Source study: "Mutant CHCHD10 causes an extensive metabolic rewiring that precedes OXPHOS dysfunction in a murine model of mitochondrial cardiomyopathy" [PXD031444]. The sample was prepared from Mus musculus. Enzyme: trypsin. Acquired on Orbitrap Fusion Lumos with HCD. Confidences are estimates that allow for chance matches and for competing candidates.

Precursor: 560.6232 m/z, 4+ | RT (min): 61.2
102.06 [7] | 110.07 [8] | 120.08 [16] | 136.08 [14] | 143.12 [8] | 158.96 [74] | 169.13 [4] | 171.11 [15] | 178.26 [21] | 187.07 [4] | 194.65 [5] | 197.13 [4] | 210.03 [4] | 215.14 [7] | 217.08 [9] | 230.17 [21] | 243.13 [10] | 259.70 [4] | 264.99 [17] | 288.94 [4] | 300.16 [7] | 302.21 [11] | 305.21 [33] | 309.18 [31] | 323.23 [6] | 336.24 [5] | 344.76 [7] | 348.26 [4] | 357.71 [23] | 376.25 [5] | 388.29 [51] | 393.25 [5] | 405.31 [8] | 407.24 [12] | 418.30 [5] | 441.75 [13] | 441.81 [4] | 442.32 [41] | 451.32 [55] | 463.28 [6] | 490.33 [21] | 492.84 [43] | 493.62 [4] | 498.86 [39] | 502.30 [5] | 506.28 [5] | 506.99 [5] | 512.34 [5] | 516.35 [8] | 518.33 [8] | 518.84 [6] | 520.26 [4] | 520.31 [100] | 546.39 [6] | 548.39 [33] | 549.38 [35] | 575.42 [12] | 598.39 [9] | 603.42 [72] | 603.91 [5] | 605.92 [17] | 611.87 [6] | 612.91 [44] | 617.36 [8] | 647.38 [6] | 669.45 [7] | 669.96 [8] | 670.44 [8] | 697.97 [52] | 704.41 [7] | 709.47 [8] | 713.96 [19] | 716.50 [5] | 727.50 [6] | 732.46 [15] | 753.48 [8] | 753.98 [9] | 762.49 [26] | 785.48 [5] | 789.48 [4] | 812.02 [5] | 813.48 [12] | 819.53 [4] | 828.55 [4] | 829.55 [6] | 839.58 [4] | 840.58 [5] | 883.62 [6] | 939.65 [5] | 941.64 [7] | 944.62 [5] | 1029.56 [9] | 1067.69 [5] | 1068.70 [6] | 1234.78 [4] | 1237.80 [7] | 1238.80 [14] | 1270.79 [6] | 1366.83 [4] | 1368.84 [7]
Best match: IGK(tmtpro)IEGLEVLK(tmtpro)K(tmtpro)
Certainty: near certain, 99%
Modifications: a TMTpro tag on K3, a TMTpro tag on K11 and a TMTpro tag on K12
Elemental formula: C85[13C]21H186N18[15N]6O26
Monoisotopic mass: 2238.4497 Da
Error: +6.3 ppm
Explained intensity: 37%
Backbone bonds with an ion: 11 of 11
From protein: Protein phosphatase 1 regulatory subunit 7 (Ppp1r7, Q3UM45)
Residues: 89-100
Species: Mus musculus
Residues the ladder does not order: none
Matched peaks:
451.32 → y1
883.62 → y2
442.32 → y2++
498.86 → y3++
548.39 → y4++
612.91 → y5++
669.45 → y6++
697.97 → y7++
762.49 → y8++
709.47 → y11+++
171.11 → b2
603.42 → b3
302.21 → b3++
716.50 → b4
603.91 → y5-H2O++
753.48 → y8-H2O++
143.12 → a2
575.42 → a3
300.16 → IEG internal
732.46 → GK(tmtpro)IE internal
102.06 → imm E
305.21 → tag ion
669.96 → y6++ isotope
753.98 → y8-H2O++ isotope